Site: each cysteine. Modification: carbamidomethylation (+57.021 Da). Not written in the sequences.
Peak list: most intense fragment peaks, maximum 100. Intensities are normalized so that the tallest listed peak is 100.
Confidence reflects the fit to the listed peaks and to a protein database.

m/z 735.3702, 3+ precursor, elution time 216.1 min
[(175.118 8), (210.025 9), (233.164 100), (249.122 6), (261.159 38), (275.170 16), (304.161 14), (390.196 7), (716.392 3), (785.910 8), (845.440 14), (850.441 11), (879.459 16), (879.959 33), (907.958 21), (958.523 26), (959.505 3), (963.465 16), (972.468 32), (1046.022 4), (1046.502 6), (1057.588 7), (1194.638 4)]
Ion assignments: 233.164 a2, 261.159 b2, 275.170 y3, 390.196 b3, 716.392 y7, 785.910 y15^2, 845.440 y8, 850.441 y16^2, 907.958 b16^2, 958.523 y9, 963.465 y18-H2O^2, 972.468 y18^2, 1046.022 y19^2, 1057.588 y10, 1194.638 y11
Candidates:
1. LFEN(deam)EAAFSHVLELNVDGAK: 0.65
2. LFEN(deam)EAAFSHVIELNVDGAK: 0.25
Observed mass: 2203.089 Da

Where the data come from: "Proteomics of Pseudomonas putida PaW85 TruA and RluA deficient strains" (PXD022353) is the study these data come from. Source species: Pseudomonas putida KT2440. Sample conditions: strain: PaW85 (KT2440 isogenic); material: whole cells; genotype: truA deletion; medium: M9 glucose + casamino acids; time: mid-log phase. Enzymatic digestion was performed using trypsin. Spectra from LTQ Orbitrap XL.